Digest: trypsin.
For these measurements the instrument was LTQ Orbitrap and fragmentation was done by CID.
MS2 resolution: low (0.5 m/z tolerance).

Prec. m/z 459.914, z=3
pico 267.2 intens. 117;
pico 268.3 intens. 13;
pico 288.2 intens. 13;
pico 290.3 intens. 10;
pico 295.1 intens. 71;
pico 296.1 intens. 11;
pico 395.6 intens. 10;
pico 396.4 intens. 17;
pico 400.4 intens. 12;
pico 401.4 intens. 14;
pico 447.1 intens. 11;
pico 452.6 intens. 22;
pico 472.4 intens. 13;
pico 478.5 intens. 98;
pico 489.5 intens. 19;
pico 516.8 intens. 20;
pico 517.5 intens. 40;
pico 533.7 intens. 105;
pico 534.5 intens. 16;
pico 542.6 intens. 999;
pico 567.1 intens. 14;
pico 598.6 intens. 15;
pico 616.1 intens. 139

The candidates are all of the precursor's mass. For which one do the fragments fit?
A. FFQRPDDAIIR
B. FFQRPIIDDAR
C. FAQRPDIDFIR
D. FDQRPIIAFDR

Option A.

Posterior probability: 0.99
Fragment matches: y(8)^2 at 478.5 | y(9)^2 at 542.6 | y(10)^2 at 616.1 | b(2) at 295.1 | a(2) at 267.2 | y(9)-H2O^2 or y(9)-NH3^2 at 533.7